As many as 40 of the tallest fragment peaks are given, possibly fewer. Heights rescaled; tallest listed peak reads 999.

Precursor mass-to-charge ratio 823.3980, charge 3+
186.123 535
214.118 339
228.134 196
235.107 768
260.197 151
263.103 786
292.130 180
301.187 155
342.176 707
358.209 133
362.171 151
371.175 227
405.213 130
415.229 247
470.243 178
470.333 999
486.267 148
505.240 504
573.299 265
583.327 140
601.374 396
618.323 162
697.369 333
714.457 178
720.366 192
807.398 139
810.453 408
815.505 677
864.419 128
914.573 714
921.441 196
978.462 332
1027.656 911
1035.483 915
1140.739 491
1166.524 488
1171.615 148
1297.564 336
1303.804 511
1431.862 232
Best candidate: DFVPLC[+57.0215]VLNIMMGGGGSFSAGGPGK [0.99]
Modifications: carbamidomethylation on C6
Elemental formula: C108H170N28O32S3
Monoisotopic mass: 2467.1698 Da
Mass error: +1.0 ppm
Share of listed intensity explained: 48%
Backbone bonds with an ion: 15 of 24
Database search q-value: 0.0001
Protein: Mitochondrial-processing peptidase subunit alpha (Mppa, Q7K3W2)
Species: Drosophila melanogaster
Interpreted peaks: 186.123 is y2-H2O, 235.107 is a2, 263.103 is b2, 292.130 is int. GSF, 301.187 is y3, 358.209 is y4, 362.171 is b3, 371.175 is int. PLC[+57.0215], 415.229 is y5, 470.243 is int. VPLC[+57.0215], 486.267 is y6, 573.299 is y7, 583.327 is int. PLC[+57.0215]VL, 697.369 is int. PLC[+57.0215]VLN, 720.366 is y8, 807.398 is y9, 864.419 is y10, 921.441 is y11, 978.462 is y12, 1035.483 is y13, 1166.524 is y14, 1171.615 is b10, 1297.564 is y15
Looks chimeric with: NVQYILVTLMPILK (2+), giving 214.118 is b2, 260.197 is y2, 342.176 is b3, 470.333 is y4, 505.240 is b4, 601.374 is y5, 618.323 is b5, 714.457 is y6, 815.505 is y7, 914.573 is y8, 1027.656 is y9, 1140.739 is y10, 1303.804 is y11, 1431.862 is y12

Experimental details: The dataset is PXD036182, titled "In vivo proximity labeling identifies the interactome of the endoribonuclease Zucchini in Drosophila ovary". Organism of origin: Drosophila melanogaster. The sample was digested using trypsin. For these measurements the instrument was Orbitrap Eclipse and fragmentation was done by HCD.